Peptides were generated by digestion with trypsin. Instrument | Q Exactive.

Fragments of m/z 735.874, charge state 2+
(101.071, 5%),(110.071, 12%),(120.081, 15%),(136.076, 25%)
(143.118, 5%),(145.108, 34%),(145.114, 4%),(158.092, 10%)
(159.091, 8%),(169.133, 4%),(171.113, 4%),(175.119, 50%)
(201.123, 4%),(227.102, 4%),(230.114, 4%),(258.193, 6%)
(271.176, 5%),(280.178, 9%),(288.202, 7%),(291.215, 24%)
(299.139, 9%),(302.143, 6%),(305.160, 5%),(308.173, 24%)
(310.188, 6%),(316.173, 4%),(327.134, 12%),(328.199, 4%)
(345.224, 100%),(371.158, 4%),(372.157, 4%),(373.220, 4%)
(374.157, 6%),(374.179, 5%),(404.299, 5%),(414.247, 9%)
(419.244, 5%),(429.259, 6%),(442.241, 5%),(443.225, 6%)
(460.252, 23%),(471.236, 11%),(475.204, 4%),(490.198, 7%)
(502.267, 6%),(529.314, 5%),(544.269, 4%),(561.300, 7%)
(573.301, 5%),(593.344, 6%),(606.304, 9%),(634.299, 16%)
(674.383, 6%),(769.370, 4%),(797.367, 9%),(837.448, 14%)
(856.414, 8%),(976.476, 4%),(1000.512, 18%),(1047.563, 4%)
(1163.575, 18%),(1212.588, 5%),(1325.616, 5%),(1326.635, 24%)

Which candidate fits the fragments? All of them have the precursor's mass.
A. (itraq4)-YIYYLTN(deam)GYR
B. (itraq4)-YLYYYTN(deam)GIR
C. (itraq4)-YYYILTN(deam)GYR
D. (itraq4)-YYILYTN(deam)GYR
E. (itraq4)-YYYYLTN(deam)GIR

E, which is (itraq4)-YYYYLTN(deam)GIR.

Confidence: 99%
Marked peaks:
136.076	Imm-Y
143.118	internal GI-CO
145.108	tag ion
158.092	y1-NH3+
171.113	internal GI
175.119	y1+
271.176	y2-NH3+
280.178	a1+
288.202	y2+
299.139	internal YY-CO
308.173	b1+
327.134	internal YY
328.199	y3-NH3+
345.224	y3+
442.241	y4-H2O+
443.225	y4-NH3+
460.252	y4+
471.236	b2+
490.198	internal YYY
544.269	y5-NH3+
561.300	y5+
606.304	a3+
634.299	b3+
674.383	y6+
769.370	a4+
797.367	b4+
837.448	y7+
1000.512	y8+
1163.575	y9+